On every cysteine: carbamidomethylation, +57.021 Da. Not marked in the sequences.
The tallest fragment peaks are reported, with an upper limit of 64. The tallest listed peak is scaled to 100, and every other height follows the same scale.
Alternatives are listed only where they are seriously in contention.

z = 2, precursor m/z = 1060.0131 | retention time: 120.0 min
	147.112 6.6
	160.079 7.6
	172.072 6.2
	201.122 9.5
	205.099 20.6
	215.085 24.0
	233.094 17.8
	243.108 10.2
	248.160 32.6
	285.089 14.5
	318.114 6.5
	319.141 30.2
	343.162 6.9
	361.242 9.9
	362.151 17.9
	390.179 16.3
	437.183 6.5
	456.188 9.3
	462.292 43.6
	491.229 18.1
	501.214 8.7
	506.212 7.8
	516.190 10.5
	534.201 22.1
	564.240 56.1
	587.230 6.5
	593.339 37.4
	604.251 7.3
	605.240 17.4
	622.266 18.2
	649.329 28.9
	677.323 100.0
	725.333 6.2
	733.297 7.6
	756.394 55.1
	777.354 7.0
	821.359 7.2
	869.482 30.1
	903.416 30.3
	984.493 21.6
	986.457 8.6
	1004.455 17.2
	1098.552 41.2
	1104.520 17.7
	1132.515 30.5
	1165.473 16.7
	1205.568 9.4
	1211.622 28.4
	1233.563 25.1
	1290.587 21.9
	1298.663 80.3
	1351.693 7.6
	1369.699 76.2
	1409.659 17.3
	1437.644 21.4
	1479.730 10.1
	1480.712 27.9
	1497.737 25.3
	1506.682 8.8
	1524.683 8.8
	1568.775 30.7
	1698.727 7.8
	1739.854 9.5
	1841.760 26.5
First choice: MTFGNAQASLNDIYMTLTK 99%
PTMs: none
Elemental formula: C92H147N23O30S2
Theoretical neutral mass: 2118.0126 Da
Error: -0.4 ppm
Cleavages seen: 17 of 18
From protein: ABC transporter ATP-binding protein (IGS65_005805, A0AAX1K0Q1)
Measured neutral mass: 2118.012 Da
Stretches of unproven order: M1-T2
Fragment ions: 1298.663 is y11 | 1369.699 is y12 | 756.394 is y6 | 462.292 is y4 | 1098.552 is y9 | 593.339 is y5 | 248.160 is y2 | 1568.775 is y14 | 319.141 is internal-FGN | 869.482 is y7 | 1211.622 is y10 | 1480.712 is y13-NH3 | 1497.737 is y13 | 215.085 is b2-H2O | 534.201 is b5-NH3 | 984.493 is y8 | 205.099 is a2 | 622.266 is b6 | 362.151 is b3-H2O | 233.094 is b2 | 605.240 is b6-NH3 | 1004.455 is b10-NH3 | 390.179 is internal-FGNA | 243.108 is internal-GNA | 1479.730 is y13-H2O | 361.242 is y3 | 201.122 is internal-SL | 1739.854 is y16 | 733.297 is b7-NH3 | 1351.693 is y12-H2O | 604.251 is b6-H2O | 821.359 is b8 | 343.162 is internal-LND | 147.112 is y1 | 437.183 is b4 | 172.072 is internal-GN

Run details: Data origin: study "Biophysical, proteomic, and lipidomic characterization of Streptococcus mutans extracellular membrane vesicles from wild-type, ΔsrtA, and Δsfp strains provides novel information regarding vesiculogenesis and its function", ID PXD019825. Origin (species): Streptococcus mutans serotype C. Sample details: material: cytoplasmic membrane; medium: Terleckyj defined medium; genotype: srtA deletion. The peptides result from digestion with trypsin. Mass spectrometer: Q Exactive HF.